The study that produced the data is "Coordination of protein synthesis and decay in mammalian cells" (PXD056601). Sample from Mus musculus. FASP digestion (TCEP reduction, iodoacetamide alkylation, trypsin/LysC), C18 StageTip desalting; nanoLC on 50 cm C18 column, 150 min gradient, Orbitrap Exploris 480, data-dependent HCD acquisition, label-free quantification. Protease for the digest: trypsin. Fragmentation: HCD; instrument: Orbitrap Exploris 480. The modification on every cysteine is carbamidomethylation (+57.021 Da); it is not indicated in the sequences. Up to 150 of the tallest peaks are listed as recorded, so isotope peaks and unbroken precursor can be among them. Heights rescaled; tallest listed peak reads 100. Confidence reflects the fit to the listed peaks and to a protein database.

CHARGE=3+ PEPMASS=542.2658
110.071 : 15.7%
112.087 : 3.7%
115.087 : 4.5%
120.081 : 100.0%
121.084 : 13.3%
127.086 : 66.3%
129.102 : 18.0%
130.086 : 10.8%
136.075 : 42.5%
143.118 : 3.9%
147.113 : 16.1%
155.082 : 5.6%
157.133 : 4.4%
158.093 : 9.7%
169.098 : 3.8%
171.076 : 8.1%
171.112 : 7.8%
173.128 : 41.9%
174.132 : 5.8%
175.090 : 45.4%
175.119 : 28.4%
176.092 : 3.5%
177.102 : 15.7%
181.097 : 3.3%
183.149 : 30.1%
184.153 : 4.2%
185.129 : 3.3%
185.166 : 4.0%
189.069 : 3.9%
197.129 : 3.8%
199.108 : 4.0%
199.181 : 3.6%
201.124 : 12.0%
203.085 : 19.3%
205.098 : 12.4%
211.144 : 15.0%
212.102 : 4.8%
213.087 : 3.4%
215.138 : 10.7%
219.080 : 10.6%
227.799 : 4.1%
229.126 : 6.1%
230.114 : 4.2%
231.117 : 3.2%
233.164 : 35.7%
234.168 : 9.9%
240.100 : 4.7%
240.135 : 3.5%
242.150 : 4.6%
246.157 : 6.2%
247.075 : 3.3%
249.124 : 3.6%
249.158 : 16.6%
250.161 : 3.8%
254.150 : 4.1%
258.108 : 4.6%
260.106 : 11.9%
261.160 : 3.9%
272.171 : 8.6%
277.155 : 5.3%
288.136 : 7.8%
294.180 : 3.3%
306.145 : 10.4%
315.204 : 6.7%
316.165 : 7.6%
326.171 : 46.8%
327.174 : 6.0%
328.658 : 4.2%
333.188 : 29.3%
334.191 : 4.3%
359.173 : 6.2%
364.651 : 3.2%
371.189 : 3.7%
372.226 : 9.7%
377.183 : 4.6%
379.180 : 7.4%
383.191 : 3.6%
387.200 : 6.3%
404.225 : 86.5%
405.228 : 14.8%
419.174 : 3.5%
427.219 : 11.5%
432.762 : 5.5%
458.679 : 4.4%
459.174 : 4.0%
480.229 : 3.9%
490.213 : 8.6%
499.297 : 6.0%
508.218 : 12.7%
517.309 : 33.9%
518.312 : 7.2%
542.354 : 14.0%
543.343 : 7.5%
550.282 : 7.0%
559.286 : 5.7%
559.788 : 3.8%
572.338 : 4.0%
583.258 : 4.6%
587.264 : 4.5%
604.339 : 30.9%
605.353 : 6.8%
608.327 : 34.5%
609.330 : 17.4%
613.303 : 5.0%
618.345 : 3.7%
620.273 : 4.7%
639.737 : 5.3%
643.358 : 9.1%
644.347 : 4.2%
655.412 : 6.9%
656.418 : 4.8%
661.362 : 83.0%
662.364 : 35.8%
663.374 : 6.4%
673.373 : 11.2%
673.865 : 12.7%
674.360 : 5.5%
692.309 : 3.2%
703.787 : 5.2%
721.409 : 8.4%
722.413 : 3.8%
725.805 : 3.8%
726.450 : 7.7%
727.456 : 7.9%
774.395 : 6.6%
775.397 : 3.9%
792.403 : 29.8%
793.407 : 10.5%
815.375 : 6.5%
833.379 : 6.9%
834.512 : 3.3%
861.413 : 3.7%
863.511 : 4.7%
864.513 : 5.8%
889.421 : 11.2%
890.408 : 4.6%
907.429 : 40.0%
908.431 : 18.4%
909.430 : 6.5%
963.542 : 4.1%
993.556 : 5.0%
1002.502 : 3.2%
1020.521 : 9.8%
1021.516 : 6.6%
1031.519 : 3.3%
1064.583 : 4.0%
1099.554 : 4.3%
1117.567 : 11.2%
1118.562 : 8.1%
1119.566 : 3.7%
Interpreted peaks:
- 175.119: y1 +R
- 246.157: y2 +A
- 333.188: y3 +S
- 404.225: y4 +A
- 517.309: y5 +L
- 604.339: y6 +S
- 661.362: y7 +G
- 792.403: y8 +M
- 907.429: y9 +D
- 1020.521: y10 +L
- 1117.567: y11 +P
- 559.286: y11²⁺
- 203.085: b2 +AM
- 260.106: b3 +G
- 508.218: b5 +FT
- 833.379: b8 +PLD
- 158.093: y1-NH3
- 229.126: y2-NH3
- 316.165: y3-NH3
- 387.200: y4-NH3
- 499.297: y5-H2O
- 643.358: y7-H2O
- 774.395: y8-H2O
- 889.421: y9-H2O
- 890.408: y9-NH3
- 1002.502: y10-H2O
- 1099.554: y11-H2O
- 550.282: y11-H2O²⁺
- 490.213: b5-H2O
- 587.264: b6-H2O
- 815.375: b8-H2O
- 175.090: a2
- 480.229: a5
- 157.133: int LA-CO
- 171.112: int TP-CO
- 173.128: int SL-CO
- 177.102: int GF-CO
- 181.097: int TP-H2O
- 183.149: int PL-CO
- 185.129: int LA
- 189.069: int MG
- 199.108: int TP
- 201.124: int SL
- 205.098: int GF
- 211.144: int PL
- 212.102: int ASA-H2O
- 219.080: int DM-CO
- 230.114: int ASA
- 247.075: int DM
- 249.124: int FT
- 288.136: int GFT-H2O
- 306.145: int GFT
- 326.171: int PLD
- 427.219: int TPLD
- 112.087: immonium R-NH3
- 120.081: immonium F
- 121.084: immonium F+i
- 174.132: int SL-CO+i
- 176.092: a2+i
- 184.153: int PL-CO+i
- 327.174: int PLD+i
- 334.191: y3+i
- 405.228: y4+i
- 518.312: y5+i
- 559.788: y11²⁺+i
- 662.364: y7+i
- 775.397: y8-H2O+i
- 793.407: y8+i
- 908.431: y9+i
- 909.430: y9+2i
- 1021.516: y10+i
- 1118.562: y11+i
- 1119.566: y11+2i
ID: AMGFTPLDMGSLASAR (confidence 99%)
PTMs: none | Monoisotopic mass: 1623.7749 Da | Precursor mass error: +0.4 ppm | Bonds covered: 13 of 15 | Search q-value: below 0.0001 | Observed mass: 1623.776 Da | Stretches of unproven order: A1-M2, F4-T5
Probably co-isolated: FIQEIEHALGLGPAK, charge 3, m/z 541.64; its peaks: y1 147.113, b2 261.160, y3 315.204, y4 372.226, y7 655.412, y8 726.450, y9 863.511